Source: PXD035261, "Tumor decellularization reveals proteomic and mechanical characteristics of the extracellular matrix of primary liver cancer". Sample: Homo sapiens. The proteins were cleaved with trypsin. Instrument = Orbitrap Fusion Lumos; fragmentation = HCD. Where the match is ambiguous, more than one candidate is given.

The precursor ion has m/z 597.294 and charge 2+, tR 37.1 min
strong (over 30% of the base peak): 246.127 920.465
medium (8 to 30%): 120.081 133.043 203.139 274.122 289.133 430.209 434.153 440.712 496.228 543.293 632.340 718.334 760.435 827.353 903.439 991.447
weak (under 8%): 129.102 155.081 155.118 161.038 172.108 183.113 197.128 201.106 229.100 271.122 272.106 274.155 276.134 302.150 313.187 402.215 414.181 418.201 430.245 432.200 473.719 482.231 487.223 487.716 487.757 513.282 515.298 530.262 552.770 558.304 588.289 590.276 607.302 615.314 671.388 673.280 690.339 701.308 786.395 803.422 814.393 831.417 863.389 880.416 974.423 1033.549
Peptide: C[Carbamidomethyl]IC[Carbamidomethyl]KPGFQLA, 99%
Modifications: carbamidomethylation on C1 and carbamidomethylation on C3 | Chemical formula: C52H84N14O14S2 | Calculated mass: 1192.5733 Da | Cleavages seen: 7 of 9 | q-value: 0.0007 | Source protein: Fibrillin-1 (FBN1, P35555) | Position in protein: 596-605 | Neutral mass: 1192.573 Da | Residues whose order the peaks leave open: P5-F7
Ions assigned: imm. F at 120.081 | a1 at 133.043 | PG internal at 155.081 | y2 at 203.139 | a2 at 246.127 | b2 at 274.122 | FQ internal at 276.134 | C[Carbamidomethyl]K internal at 289.133 | PGF internal at 302.150 | y3-H2O at 313.187 | IC[Carbamidomethyl]K internal at 402.215 | PGFQ internal at 430.209 | KPGF internal at 430.245 | b7 2+ at 432.200 | b3 at 434.153 | b8-H2O 2+ at 487.223 | b8-NH3 2+ at 487.716 | b8 2+ at 496.228 | PGFQL internal at 543.293 | b9 2+ at 552.770 | parent-H2O 2+ at 588.289 | y6-NH3 at 615.314 | y6 at 632.340 | y7 at 760.435 | b7 at 863.389 | y8-NH3 at 903.439 | y8 at 920.465 | b8-NH3 at 974.423 | b8 at 991.447 | y9 at 1033.549